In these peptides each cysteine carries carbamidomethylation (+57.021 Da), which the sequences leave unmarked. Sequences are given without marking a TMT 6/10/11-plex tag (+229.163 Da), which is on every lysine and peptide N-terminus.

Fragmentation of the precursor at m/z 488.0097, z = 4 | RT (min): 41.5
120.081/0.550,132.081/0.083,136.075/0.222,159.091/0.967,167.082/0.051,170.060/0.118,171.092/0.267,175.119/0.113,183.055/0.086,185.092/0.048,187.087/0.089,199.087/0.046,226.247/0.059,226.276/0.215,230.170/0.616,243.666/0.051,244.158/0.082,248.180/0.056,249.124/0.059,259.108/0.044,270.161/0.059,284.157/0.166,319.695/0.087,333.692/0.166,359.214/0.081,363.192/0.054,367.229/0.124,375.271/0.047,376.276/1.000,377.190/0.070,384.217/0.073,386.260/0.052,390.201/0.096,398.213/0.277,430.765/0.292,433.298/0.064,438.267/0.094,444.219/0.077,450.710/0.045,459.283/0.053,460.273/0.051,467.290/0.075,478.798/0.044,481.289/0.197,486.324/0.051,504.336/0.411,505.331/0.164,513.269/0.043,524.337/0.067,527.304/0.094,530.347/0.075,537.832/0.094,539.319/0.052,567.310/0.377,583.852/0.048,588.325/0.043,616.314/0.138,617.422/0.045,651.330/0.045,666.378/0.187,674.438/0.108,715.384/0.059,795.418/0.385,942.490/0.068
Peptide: HAEVEFTTDWQK - 99%
Modified residues: only the fixed ones | Monoisotopic mass: 1948.0096 Da | Precursor mass error: +0.0 ppm | Intensity explained: 58% | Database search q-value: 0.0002 | Protein match: CCA tRNA nucleotidyltransferase 1, mitochondrial (TRNT1, Q96Q11) | Species: Homo sapiens
Ion assignments:
120.081 → imm F
159.091 → imm W
230.170 → tag ion
244.158 → y2-NH3++
249.124 → int(FT)
284.157 → b3++
333.692 → b4++
367.229 → b1
376.276 → y1
398.213 → b5++
438.267 → b2
486.324 → y2-H2O
504.336 → y2
513.269 → b7-H2O++
539.319 → a3
567.310 → b3
666.378 → b4
795.418 → b5
942.490 → b6

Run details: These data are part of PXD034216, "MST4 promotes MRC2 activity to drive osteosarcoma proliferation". The specimen is from Homo sapiens. The sample: strain: SaOS-2; material: osteosarcoma cells; tmt mix: MST4 overexpression and empty vector control, three replicates each. Enzyme used for proteolysis: trypsin. Fragmentation was carried out by HCD, with Orbitrap Fusion as the instrument.